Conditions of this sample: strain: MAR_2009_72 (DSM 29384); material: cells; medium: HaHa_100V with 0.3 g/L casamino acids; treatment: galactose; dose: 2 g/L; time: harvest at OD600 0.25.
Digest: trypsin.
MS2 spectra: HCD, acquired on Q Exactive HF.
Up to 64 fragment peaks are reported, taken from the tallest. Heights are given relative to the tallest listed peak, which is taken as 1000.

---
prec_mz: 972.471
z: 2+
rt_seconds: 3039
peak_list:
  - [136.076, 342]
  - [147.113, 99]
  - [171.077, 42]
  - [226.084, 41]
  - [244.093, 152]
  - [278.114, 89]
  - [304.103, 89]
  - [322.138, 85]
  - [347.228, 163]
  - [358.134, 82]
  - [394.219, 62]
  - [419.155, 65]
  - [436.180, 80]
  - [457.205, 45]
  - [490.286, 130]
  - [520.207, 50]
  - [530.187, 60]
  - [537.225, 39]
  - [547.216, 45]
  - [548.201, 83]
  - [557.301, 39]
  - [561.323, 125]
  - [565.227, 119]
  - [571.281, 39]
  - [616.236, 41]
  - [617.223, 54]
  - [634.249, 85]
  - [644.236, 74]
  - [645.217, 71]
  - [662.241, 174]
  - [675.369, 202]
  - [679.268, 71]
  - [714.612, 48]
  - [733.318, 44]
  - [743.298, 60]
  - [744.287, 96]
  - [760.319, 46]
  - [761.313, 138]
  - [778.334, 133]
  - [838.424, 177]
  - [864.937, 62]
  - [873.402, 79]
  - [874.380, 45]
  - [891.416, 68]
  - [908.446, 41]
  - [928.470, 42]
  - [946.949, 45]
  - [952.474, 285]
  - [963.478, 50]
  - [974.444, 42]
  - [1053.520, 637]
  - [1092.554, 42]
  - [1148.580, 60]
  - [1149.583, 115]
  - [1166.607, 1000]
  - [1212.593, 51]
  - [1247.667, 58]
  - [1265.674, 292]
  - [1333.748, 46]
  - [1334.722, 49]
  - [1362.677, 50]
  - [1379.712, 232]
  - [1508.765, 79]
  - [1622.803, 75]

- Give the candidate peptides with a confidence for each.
  TGYNENVLTNYNAE(+14.02)SIK (very likely)

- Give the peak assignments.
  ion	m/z
imm(Y)	136.076
y1	147.113
internal NE-H2O	226.084
internal NE	244.093
internal YN	278.114
b3	322.138
y3	347.228
internal NEN	358.134
b4-NH3	419.155
b4	436.180
internal NENV	457.205
y4	490.286
b5-H2O	547.216
b5-NH3	548.201
y5	561.323
b5	565.227
b6-NH3	662.241
y6	675.369
b6	679.268
b7-H2O	760.319
b7-NH3	761.313
b7	778.334
y7	838.424
b8-H2O	873.402
b8	891.416
y8	952.474
precursor-H2O(2+)	963.478
b9-H2O	974.444
y9	1053.520
y10-H2O	1148.580
y10-NH3	1149.583
y10	1166.607
y11-H2O	1247.667
y11	1265.674
y12-NH3	1362.677
y12	1379.712
y13	1508.765
y14	1622.803

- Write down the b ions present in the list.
  b3, b4, b5, b6, b7 and b8.

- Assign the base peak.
  m/z 1166.607 is y10: the last 10 residues (LTNYNAESIK), charge 1+.